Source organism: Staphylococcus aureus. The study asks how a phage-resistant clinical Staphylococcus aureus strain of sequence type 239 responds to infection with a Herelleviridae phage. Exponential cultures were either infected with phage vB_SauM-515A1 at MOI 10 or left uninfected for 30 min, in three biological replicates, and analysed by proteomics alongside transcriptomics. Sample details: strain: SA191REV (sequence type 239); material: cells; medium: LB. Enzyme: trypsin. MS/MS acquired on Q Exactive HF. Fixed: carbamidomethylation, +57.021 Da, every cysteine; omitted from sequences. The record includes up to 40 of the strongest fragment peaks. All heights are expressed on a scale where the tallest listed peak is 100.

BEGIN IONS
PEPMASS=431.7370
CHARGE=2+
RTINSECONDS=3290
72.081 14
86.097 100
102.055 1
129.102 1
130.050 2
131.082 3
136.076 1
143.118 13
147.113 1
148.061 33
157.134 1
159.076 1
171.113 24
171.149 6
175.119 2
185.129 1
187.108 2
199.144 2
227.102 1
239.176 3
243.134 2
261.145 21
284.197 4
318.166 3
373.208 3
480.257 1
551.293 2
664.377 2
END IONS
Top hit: SALFAPEK
Certainty: 90%
Lower-ranked matches: none
Explained intensity: 46% | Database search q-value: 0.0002 | Order taken from the database: S1-A2, L3-A5, P6-E7
Assigned peaks: 86.097 = L/I immonium, 131.082 = a2, 373.208 = y3, 159.076 = b2, 147.113 = y1, 102.055 = E immonium, 185.129 = int. AL, 129.102 = y1-H2O, 227.102 = int. PE, 157.134 = int. AL-CO